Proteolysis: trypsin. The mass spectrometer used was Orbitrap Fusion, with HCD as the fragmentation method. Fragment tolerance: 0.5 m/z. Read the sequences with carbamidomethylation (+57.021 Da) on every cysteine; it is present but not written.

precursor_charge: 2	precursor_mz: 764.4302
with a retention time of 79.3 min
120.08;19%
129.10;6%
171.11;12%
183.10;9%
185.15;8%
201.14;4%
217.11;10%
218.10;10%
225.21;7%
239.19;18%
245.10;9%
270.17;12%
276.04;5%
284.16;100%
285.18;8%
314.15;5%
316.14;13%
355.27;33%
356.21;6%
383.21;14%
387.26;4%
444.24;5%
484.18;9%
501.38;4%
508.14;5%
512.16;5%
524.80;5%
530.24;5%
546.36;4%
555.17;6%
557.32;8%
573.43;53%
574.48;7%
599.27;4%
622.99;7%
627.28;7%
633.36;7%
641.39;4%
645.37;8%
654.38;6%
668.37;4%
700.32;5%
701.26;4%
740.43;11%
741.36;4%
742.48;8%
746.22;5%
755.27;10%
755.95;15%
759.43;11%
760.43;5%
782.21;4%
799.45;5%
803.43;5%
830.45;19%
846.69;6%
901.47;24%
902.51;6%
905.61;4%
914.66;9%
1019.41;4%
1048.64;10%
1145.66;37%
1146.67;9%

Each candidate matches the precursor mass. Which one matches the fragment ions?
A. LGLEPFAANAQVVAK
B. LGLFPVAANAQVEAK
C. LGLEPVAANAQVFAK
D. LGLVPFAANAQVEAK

It's D: LGLVPFAANAQVEAK.

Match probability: 99%
Assignments: y2 218.10 | y6 645.37 | y7 759.43 | y8 830.45 | y9 901.47 | y10 1048.64 | y10(2+) 524.80 | y11 1145.66 | y11(2+) 573.43 | y12(2+) 622.99 | b2 171.11 | b3 284.16 | b4 383.21 | y1-H2O 129.10 | y2-NH3 201.14 | y5-NH3 557.32 | a4 355.27 | parent-H2O(2+) 755.27 | imm F 120.08 | y7 iso1 760.43 | y9 iso1 902.51 | y11 iso1 1146.67